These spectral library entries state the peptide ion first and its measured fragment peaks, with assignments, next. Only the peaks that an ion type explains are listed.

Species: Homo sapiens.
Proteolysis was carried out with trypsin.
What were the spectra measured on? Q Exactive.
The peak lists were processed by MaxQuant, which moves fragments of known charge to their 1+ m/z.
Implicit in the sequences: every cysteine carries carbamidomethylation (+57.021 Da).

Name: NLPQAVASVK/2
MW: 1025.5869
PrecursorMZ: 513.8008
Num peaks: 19
129.103 35 y1-H2O
130.087 21 y1-NH3
147.114 28 y1
200.141 100 a2
228.136 12 b2
246.183 5 y2
297.158 35 PQA internal
329.185 4 AVAS internal
333.215 9 y3
391.724 4 y8-NH3++
396.227 18 PQAV internal
404.253 17 y4
467.265 10 PQAVA internal
503.323 12 y5
554.299 7 PQAVAS internal
574.361 29 y6
685.395 11 y7-NH3
702.420 16 y7
799.473 61 y8
How sure: very strong

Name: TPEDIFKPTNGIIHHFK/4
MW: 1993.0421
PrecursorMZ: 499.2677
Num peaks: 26
120.082 44 immonium F
129.103 100 y1-H2O
130.088 10 y1-NH3
147.114 18 y1
171.114 14 a2
181.099 5 b2-H2O
199.110 24 b2
276.172 9 y2-H2O
294.183 14 y2
342.132 33 PED internal
358.164 6 EDI internal
370.175 4 PTNG internal
388.212 6 IHH internal
431.244 22 y3
443.180 9 b4
483.262 9 PTNGI internal
550.292 3 y4-H2O
556.271 3 b5
568.304 19 y4
681.387 12 y5
773.408 2 b14-H2O++
851.487 7 y7
965.541 5 y8
1066.591 5 y9
1145.642 3 y10-H2O
1163.644 23 y10
How sure: very strong

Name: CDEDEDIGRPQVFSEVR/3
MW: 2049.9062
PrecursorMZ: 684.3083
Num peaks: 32
120.082 14 immonium F
133.044 32 a1
158.094 6 y1-NH3
175.120 37 y1
217.083 6 SE internal
226.120 6 PQ internal
227.068 5 DE-H2O internal
245.078 12 DE internal
248.071 8 a2
257.162 7 y2-NH3
274.189 54 y2
276.067 33 b2
327.214 4 IGR internal
360.108 8 DED internal
405.110 11 b3
490.266 6 y4
520.138 4 b4
637.331 12 y5
736.404 10 y6
961.517 62 y8
1117.609 6 y9
1157.613 15 y10-NH3
1174.643 41 y10
1287.726 100 y11
1402.754 40 y12
1513.787 21 y13-H2O
1531.798 54 y13
1646.826 51 y14
1757.863 19 y15-H2O
1775.868 45 y15
1873.870 4 y16-NH3
1890.897 28 y16
How sure: very strong